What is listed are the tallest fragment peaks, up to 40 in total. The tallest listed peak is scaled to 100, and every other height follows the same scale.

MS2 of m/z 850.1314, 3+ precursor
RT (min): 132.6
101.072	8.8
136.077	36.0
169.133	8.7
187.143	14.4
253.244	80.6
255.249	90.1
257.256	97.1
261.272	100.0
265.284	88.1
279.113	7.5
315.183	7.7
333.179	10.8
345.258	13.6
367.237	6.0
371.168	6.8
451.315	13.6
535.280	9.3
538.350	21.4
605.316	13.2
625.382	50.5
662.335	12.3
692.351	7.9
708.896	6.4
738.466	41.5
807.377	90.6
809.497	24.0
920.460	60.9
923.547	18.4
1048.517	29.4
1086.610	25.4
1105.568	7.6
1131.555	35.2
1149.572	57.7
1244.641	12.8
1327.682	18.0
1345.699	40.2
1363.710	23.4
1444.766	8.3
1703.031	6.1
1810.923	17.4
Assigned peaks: y1 at 451.315, y2 at 538.350, y3 at 625.382, y4 at 738.466, y5 at 809.497, y6 at 923.547, y7 at 1086.610, b3 at 605.316, b4 at 692.351, b5 at 807.377, b6 at 920.460, b7 at 1048.517, b8 at 1149.572, b10 at 1363.710, b14 at 1810.923, b8-H2O at 1131.555, b9-H2O at 1244.641, b10-H2O at 1345.699, b11-H2O at 1444.766, imm Q at 101.072, imm Y at 136.077
ID: (+304.21)-DNASDIQTLTVYNALSSK(+304.21) [99%]
Modified residues: a TMTpro tag on the N-terminus and a TMTpro tag on K18 | Calculated monoisotopic mass: 2547.3677 Da | Mass error: +1.8 ppm | Share of listed intensity explained: 52% | Organism: Cricetulus griseus | Precursor neutral mass: 2547.372 Da

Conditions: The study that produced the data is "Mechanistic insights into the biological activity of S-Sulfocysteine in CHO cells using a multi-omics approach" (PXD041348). Sample species: Cricetulus griseus. The sample: run type: fraction series; strain: CHO-K1 GS; material: cells; extract: tryptic peptides, high pH reversed-phase fraction; fraction: fraction 3. For digestion, trypsin was used. The instrument in this experiment was timsTOF Pro.